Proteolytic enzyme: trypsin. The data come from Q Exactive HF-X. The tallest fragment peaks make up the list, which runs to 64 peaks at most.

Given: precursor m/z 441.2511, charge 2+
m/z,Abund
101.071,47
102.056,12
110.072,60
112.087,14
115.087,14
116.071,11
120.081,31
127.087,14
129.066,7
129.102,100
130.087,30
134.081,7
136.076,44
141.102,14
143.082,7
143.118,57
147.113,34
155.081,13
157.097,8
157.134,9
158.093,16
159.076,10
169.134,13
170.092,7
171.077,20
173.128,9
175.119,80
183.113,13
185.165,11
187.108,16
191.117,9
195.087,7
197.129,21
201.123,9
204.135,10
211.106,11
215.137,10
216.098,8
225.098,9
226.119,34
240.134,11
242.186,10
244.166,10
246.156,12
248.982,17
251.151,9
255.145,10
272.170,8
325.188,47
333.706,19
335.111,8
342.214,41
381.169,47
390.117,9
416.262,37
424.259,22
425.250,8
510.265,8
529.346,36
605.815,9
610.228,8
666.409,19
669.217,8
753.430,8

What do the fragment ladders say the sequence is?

A precursor at m/z 441.2511 with charge 2+ means a neutral mass of 880.488 Da.

y ladder from the C-terminus, baseline water + proton = 19.018:
y1 175.119: +156.101 = R
y2 246.156: +71.037 = A
y4 416.262: +170.106 = a mass that would fit A + V, or G + L/I
y5 529.346: +113.084 = L/I
y6 666.409: +137.063 = H
y7 753.430: +87.021 = S
Gap from the last y ion to MH+: 128.06 = A with the terminal +57.02

Starting from a proton (1.007), the b series reads from the N-terminus:
b1 129.066: +128.059 = A with the terminal +57.02
b2 216.098: +87.032 = S

Result: [Carbamidomethyl]-ASHL(170.106 Da)AR, incomplete where a mass is shown. Each L may be isoleucine.

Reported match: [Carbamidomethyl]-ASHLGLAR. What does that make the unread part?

- GL: calculated 170.106, observed 170.106
Whole peptide: calculated 880.488 Da, measured 880.488.

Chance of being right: 85%
Interpreted peaks: 175.119 y1, 246.156 y2, 416.262 y4, 529.346 y5, 666.409 y6, 333.706 y6²⁺, 753.430 y7, 129.066 b1, 216.098 b2, 158.093 y1-NH3, 342.214 y3-NH3, 101.071 a1, 110.072 imm H, 112.087 imm R-NH3